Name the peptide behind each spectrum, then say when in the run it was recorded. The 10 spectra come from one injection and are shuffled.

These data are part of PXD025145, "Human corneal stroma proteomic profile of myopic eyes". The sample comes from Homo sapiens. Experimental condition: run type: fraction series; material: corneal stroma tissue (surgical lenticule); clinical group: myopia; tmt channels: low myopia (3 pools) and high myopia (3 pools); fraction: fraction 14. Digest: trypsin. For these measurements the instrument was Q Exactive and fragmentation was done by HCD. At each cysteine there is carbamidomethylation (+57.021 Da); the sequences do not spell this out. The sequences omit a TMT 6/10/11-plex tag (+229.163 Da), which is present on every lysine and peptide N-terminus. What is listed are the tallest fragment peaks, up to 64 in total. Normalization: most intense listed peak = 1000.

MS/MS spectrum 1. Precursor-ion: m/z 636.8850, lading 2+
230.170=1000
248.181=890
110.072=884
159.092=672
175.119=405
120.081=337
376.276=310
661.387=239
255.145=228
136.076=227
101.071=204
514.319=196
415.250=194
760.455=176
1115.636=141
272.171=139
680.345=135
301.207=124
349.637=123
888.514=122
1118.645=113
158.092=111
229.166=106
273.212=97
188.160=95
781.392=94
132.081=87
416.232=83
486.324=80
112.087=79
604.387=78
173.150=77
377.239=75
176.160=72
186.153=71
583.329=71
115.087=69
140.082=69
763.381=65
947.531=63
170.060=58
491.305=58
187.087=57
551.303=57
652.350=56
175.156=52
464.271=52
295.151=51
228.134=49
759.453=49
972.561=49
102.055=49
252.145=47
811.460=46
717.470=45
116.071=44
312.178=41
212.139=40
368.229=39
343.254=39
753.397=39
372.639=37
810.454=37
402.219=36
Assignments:
m/z 101.07: imm. Q
m/z 112.09: imm. R-NH3
m/z 120.08: imm. F
m/z 158.09: y(1)-NH3
m/z 175.12: y(1)
m/z 230.17: tag ion
m/z 255.15: y(2)-NH3
m/z 272.17: y(2)
m/z 273.21: a(1)
m/z 301.21: b(1)
m/z 368.23: y(3)-NH3
m/z 415.25: b(2)
m/z 486.32: a(3)
m/z 514.32: b(3)
m/z 661.39: b(4)
m/z 759.45: y(6)
m/z 760.46: b(5)
m/z 888.51: b(6)
m/z 972.56: y(8)
Likeliest peptide: ANVFVQLPR
Assignment confidence: 99%
Eluted at 56.5 min

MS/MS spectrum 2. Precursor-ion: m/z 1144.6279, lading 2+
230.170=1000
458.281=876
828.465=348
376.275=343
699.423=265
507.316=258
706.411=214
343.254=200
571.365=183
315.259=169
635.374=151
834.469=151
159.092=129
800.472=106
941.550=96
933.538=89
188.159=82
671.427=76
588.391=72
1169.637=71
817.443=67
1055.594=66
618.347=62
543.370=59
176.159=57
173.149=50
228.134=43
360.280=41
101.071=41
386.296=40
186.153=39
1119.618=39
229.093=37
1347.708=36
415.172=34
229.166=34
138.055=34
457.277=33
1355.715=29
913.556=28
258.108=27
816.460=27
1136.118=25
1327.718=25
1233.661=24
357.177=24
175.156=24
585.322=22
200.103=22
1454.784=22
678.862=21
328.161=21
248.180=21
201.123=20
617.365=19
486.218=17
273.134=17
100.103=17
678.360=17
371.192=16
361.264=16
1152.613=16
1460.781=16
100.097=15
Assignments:
m/z 101.07: imm. Q
m/z 159.09: imm. W
m/z 200.10: internal QA
m/z 228.13: internal IN
m/z 229.09: internal NN
m/z 230.17: tag ion
m/z 258.11: internal QE
m/z 315.26: a(1)
m/z 328.16: internal QAQ
m/z 343.25: b(1)
m/z 357.18: internal DLQ
m/z 371.19: internal LQE
m/z 376.28: y(1)
m/z 415.17: internal NNW
m/z 458.28: b(2)
m/z 486.22: internal DLQE
m/z 507.32: y(2)
m/z 543.37: a(3)
m/z 571.37: b(3)
m/z 617.37: y(3)-H2O
m/z 618.35: y(3)-NH3
m/z 635.37: y(3)
m/z 671.43: a(4)
m/z 699.42: b(4)
m/z 706.41: y(4)
m/z 800.47: a(5)
m/z 817.44: y(5)-NH3
m/z 828.47: b(5)
m/z 834.47: y(5)
m/z 913.56: a(6)
m/z 933.54: y(6)
m/z 941.55: b(6)
m/z 1055.59: b(7)
m/z 1119.62: y(7)
m/z 1136.12: parent-NH3++
m/z 1152.61: b(8)-NH3
m/z 1169.64: b(8)
m/z 1233.66: y(8)
m/z 1327.72: a(9)
m/z 1347.71: y(9)
m/z 1355.72: b(9)
m/z 1454.78: b(10)
m/z 1460.78: y(10)
Likeliest peptide: LDLQEINNWVQAQMK
Assignment confidence: 99%
Eluted at 83.4 min

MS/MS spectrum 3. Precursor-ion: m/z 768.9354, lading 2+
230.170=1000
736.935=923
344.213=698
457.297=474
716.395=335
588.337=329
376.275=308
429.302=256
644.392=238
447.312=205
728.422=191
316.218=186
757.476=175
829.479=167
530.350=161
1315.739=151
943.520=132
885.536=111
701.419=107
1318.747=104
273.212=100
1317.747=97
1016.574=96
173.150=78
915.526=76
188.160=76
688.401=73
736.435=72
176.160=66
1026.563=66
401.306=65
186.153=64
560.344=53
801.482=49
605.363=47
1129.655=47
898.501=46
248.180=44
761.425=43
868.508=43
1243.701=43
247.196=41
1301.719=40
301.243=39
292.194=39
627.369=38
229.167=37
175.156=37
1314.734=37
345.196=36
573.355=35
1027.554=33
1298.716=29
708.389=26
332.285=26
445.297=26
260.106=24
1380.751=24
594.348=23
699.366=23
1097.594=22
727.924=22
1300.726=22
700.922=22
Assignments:
m/z 230.17: tag ion
m/z 316.22: a(1)
m/z 344.21: b(1)
m/z 376.28: y(1)
m/z 429.30: a(2)
m/z 447.31: y(2)
m/z 457.30: b(2)
m/z 530.35: y(3)-CH4SO
m/z 560.34: a(3)
m/z 588.34: b(3)
m/z 594.35: y(3)
m/z 644.39: y(4)-CH4SO
m/z 688.40: a(4)
m/z 699.37: b(4)-NH3
m/z 708.39: y(4)
m/z 716.40: b(4)
m/z 736.94: parent-CH4SO++
m/z 757.48: y(5)-CH4SO
m/z 801.48: a(5)
m/z 829.48: b(5)
m/z 885.54: y(6)-CH4SO
m/z 915.53: a(6)
m/z 943.52: b(6)
m/z 1016.57: y(7)-CH4SO
m/z 1026.56: b(7)-CH4SO
m/z 1097.59: b(8)-CH4SO
m/z 1129.66: y(8)-CH4SO
Likeliest peptide: NLMQLNM(+15.99)AK
Assignment confidence: 99%
Eluted at 47.6 min

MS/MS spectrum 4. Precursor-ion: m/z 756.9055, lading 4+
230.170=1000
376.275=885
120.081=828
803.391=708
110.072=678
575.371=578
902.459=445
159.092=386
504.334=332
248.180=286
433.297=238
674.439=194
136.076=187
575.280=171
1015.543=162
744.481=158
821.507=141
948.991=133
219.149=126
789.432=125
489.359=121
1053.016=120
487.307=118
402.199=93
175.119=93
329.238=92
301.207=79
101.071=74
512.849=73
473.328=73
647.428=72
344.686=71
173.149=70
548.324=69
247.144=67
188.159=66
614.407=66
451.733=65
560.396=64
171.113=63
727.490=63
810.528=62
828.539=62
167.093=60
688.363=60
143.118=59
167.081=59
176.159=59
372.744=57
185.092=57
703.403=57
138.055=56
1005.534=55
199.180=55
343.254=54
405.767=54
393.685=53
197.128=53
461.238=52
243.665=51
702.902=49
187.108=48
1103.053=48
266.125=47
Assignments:
m/z 101.07: imm. Q
m/z 120.08: imm. F
m/z 143.12: internal LG-CO
m/z 171.11: internal LG
m/z 219.15: internal VF-CO
m/z 230.17: tag ion
m/z 247.14: internal VF
m/z 301.21: b(1)
m/z 376.28: y(1)
m/z 461.24: b(2)
m/z 487.31: y(2)-NH3
m/z 504.33: y(2)
m/z 575.28: b(3)
m/z 575.37: y(3)
m/z 674.44: y(4)
m/z 688.36: b(4)
m/z 789.43: y(12)++
m/z 803.39: b(5)
m/z 821.51: y(5)
m/z 902.46: b(6)
m/z 948.99: y(15)++
m/z 1005.53: y(16)++
m/z 1015.54: b(7)
m/z 1053.02: b(17)++
Likeliest peptide: ACNLDVILGFDGSRDQNVFVAQK
Assignment confidence: 99%
Eluted at 78.0 min

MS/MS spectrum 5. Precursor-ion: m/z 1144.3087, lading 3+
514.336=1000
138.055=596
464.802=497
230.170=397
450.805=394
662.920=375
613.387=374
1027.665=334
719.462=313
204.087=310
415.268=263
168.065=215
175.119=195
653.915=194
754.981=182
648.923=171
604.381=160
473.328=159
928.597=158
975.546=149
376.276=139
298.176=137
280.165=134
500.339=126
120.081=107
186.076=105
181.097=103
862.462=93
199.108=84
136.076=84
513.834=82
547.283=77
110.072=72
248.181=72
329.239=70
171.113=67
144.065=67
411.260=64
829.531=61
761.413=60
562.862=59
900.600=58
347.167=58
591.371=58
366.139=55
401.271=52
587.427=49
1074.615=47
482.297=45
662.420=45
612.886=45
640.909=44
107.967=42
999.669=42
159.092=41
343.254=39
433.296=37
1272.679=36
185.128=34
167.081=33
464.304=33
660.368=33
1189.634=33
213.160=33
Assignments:
m/z 171.11: internal LG
m/z 175.12: y(1)
m/z 181.10: internal PT-H2O
m/z 185.13: internal LA
m/z 199.11: internal PT
m/z 213.16: internal VL
m/z 230.17: tag ion
m/z 280.17: internal VPT-H2O
m/z 298.18: internal VPT
m/z 347.17: y(3)
m/z 411.26: internal PTVL
m/z 415.27: b(3)++
m/z 464.80: b(4)++
m/z 482.30: internal PTVLA
m/z 514.34: b(5)++
m/z 547.28: y(5)
m/z 562.86: b(6)++
m/z 587.43: b(1)
m/z 604.38: b(7)-H2O++
m/z 613.39: b(7)++
m/z 653.92: b(8)-H2O++
m/z 660.37: y(6)
m/z 662.92: b(8)++
m/z 719.46: b(9)++
m/z 754.98: b(10)++
m/z 761.41: y(7)
m/z 829.53: b(3)
m/z 862.46: y(8)
m/z 900.60: a(4)
m/z 928.60: b(4)
m/z 975.55: y(9)
m/z 999.67: a(5)
m/z 1027.67: b(5)
m/z 1074.62: y(10)
m/z 1189.63: y(11)
m/z 1272.68: y(12)-CH4SO
Likeliest peptide: KQNVVPTVLALGSDVDM(+15.99)DVLTTLSLGDR
Assignment confidence: 90%
Eluted at 82.3 min

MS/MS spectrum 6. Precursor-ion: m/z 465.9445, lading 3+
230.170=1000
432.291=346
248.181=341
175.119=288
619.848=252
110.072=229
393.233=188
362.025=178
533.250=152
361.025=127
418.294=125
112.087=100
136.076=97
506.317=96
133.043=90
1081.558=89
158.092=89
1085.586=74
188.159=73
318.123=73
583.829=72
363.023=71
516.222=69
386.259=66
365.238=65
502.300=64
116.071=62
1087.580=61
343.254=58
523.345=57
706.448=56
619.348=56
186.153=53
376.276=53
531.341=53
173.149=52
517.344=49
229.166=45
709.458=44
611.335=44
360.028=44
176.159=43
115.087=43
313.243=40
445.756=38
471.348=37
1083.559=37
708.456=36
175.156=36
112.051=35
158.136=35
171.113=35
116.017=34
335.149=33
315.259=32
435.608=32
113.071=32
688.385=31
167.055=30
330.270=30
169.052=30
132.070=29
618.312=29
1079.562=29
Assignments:
m/z 112.09: imm. R-NH3
m/z 133.04: imm. C(cam)
m/z 136.08: imm. Y
m/z 158.09: y(1)-NH3
m/z 175.12: y(1)
m/z 230.17: tag ion
m/z 318.12: y(2)-NH3
m/z 335.15: y(2)
m/z 365.24: a(1)
m/z 393.23: b(1)
m/z 432.29: b(3)++
m/z 445.76: y(5)++
m/z 502.30: y(6)++
m/z 506.32: b(2)
m/z 516.22: y(4)-NH3
m/z 531.34: b(5)++
m/z 533.25: y(4)
Likeliest peptide: YIKPTCR
Assignment confidence: 98%
Eluted at 20.5 min

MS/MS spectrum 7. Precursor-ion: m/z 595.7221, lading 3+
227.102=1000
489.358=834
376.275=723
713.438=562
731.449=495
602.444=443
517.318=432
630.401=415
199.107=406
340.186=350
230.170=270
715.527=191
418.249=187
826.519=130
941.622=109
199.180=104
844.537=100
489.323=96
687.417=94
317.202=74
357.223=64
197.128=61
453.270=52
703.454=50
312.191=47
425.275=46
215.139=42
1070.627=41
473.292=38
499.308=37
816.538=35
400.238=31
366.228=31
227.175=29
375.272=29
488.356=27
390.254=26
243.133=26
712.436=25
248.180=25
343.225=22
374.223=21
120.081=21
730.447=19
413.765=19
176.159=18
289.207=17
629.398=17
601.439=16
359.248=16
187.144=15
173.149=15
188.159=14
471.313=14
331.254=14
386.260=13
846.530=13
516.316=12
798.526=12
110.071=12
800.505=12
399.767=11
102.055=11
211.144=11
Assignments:
m/z 102.06: imm. E
m/z 187.14: internal LT-CO
m/z 197.13: internal LT-H2O
m/z 199.11: internal PE-CO
m/z 199.18: internal II-CO
m/z 211.14: internal IP
m/z 215.14: internal LT
m/z 227.10: internal PE
m/z 227.18: internal II
m/z 230.17: tag ion
m/z 243.13: internal EI
m/z 289.21: a(1)
m/z 312.19: internal TIP
m/z 317.20: b(1)
m/z 340.19: internal IPE
m/z 359.25: y(1)-NH3
m/z 376.28: y(1)
m/z 390.25: a(2)
m/z 400.24: b(2)-H2O
m/z 418.25: b(2)
m/z 425.28: internal LTIP
m/z 453.27: internal IPEI
m/z 471.31: y(6)++
m/z 489.32: a(3)
m/z 489.36: y(2)
m/z 499.31: b(3)-H2O
m/z 517.32: b(3)
m/z 602.44: y(3)
m/z 630.40: b(4)
m/z 703.45: a(5)
m/z 713.44: b(5)-H2O
m/z 715.53: y(4)
m/z 731.45: b(5)
m/z 816.54: a(6)
m/z 826.52: b(6)-H2O
m/z 844.54: b(6)
m/z 941.62: y(6)
m/z 1070.63: b(8)
Likeliest peptide: STVLTIPEIIIK
Assignment confidence: 99%
Eluted at 80.4 min

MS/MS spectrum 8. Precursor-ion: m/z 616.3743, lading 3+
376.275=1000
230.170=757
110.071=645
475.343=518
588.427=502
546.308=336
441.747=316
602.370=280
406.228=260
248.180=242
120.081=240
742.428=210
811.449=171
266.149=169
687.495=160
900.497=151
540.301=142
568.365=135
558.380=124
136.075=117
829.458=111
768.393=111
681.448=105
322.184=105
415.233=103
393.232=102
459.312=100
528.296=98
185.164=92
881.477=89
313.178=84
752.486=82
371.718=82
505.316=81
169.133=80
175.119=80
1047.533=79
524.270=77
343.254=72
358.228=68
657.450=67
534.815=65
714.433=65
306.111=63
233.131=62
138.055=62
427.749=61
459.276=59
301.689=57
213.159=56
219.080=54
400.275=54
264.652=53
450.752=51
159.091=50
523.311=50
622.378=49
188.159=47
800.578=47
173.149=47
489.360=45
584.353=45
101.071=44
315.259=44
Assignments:
m/z 101.07: imm. Q
m/z 230.17: tag ion
m/z 306.11: internal SAM(+15.99)
m/z 358.23: b(1)
m/z 376.28: y(1)
m/z 459.28: b(2)
m/z 475.34: y(2)
m/z 528.30: b(3)-H2O
m/z 546.31: b(3)
m/z 588.43: y(3)
m/z 687.50: y(4)
m/z 714.43: a(5)
m/z 742.43: b(5)
m/z 800.58: y(5)
m/z 811.45: b(6)-H2O
m/z 829.46: b(6)
m/z 900.50: b(7)
m/z 1047.53: b(8)
Likeliest peptide: QTSPVSAM(+15.99)LVLVK
Assignment confidence: 99%
Eluted at 62.7 min

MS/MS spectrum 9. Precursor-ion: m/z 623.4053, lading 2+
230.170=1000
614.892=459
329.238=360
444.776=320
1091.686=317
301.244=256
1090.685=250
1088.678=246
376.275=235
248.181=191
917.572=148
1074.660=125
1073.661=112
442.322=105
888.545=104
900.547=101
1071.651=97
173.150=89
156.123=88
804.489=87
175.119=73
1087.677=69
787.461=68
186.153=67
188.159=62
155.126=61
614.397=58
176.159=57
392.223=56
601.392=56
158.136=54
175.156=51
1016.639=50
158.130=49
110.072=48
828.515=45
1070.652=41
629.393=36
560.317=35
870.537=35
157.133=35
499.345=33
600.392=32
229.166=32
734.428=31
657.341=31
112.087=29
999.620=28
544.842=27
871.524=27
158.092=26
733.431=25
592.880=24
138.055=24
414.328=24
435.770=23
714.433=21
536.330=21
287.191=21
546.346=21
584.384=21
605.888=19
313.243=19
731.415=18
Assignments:
m/z 112.09: imm. R-NH3
m/z 230.17: tag ion
m/z 301.24: a(1)
m/z 329.24: b(1)
m/z 376.28: y(1)
m/z 414.33: a(2)
m/z 435.77: b(6)++
m/z 442.32: b(2)
m/z 499.35: b(3)
m/z 600.39: b(4)
m/z 614.40: parent-H2O++
m/z 614.89: parent-NH3++
m/z 629.39: y(3)-NH3
m/z 714.43: b(5)
m/z 787.46: y(5)-NH3
m/z 804.49: y(5)
m/z 870.54: b(6)
m/z 900.55: y(6)-NH3
m/z 917.57: y(6)
Likeliest peptide: VIGTNRK
Assignment confidence: 99%
Eluted at 16.4 min

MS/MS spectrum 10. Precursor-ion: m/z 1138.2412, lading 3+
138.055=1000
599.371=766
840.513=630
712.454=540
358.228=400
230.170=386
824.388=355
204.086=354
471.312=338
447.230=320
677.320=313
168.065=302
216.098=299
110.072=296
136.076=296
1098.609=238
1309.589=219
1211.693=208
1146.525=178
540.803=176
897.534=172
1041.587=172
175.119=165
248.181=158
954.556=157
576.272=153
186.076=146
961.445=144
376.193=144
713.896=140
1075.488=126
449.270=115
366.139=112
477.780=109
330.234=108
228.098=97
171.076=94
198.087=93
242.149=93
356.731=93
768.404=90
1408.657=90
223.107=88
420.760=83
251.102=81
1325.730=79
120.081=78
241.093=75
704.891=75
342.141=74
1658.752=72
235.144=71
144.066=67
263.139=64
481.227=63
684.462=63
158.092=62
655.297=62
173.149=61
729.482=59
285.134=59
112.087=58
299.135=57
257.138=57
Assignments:
m/z 110.07: imm. H
m/z 112.09: imm. R-NH3
m/z 120.08: imm. F
m/z 136.08: imm. Y
m/z 158.09: y(1)-NH3
m/z 175.12: y(1)
m/z 198.09: internal NT-H2O
m/z 216.10: internal NT
m/z 223.11: internal SY-CO
m/z 230.17: tag ion
m/z 235.14: internal YV-CO
m/z 242.15: internal LQ
m/z 251.10: internal SY
m/z 257.14: internal HF-CO
m/z 263.14: internal YV
m/z 285.13: internal HF
m/z 330.23: a(1)
m/z 358.23: b(1)
m/z 376.19: y(4)
m/z 447.23: y(5)
m/z 471.31: b(2)
m/z 481.23: y(9)++
m/z 576.27: y(6)
m/z 599.37: b(3)
m/z 655.30: y(12)++
m/z 677.32: y(7)
m/z 684.46: a(4)
m/z 712.45: b(4)
m/z 824.39: y(8)
m/z 840.51: b(5)
m/z 897.53: b(6)
m/z 954.56: b(7)
m/z 961.45: y(9)
m/z 1041.59: b(8)
m/z 1075.49: y(10)
m/z 1098.61: b(9)
m/z 1146.53: y(11)
m/z 1211.69: b(10)
m/z 1309.59: y(12)
m/z 1325.73: b(11)
m/z 1408.66: y(13)
m/z 1658.75: y(15)
Likeliest peptide: QLQLQGGSGLNTGSALSYVYANHFTEAGGSR
Assignment confidence: 99%
Eluted at 72.2 min